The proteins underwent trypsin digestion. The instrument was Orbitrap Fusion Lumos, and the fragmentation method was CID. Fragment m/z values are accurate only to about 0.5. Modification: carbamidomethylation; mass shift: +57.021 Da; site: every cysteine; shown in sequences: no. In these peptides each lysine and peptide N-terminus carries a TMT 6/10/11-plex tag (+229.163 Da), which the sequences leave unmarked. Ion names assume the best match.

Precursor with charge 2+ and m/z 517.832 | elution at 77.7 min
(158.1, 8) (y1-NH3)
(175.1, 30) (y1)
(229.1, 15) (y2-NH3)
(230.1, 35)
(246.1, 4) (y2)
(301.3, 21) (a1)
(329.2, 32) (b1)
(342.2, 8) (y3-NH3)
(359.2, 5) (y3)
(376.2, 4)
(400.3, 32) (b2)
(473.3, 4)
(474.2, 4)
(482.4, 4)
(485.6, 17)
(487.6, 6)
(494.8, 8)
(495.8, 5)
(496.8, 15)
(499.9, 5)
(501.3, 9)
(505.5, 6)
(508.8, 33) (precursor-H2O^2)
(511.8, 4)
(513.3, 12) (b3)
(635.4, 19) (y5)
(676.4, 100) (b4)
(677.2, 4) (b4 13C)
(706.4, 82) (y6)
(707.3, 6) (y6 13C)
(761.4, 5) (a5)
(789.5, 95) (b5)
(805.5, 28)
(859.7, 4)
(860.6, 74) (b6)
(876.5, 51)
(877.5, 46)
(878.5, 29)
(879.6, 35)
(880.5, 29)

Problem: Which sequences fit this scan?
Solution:
1) VALYIAR - 99%

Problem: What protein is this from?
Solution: Acetoacetyl-CoA synthetase (AACS, Q86V21), residues 114 to 120.

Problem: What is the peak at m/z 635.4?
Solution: The peak at m/z 635.4 is assigned to y5, which represents the last 5 residues (LYIAR), charge 1+.

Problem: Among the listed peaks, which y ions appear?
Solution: y1, y2, y3, y5 and y6.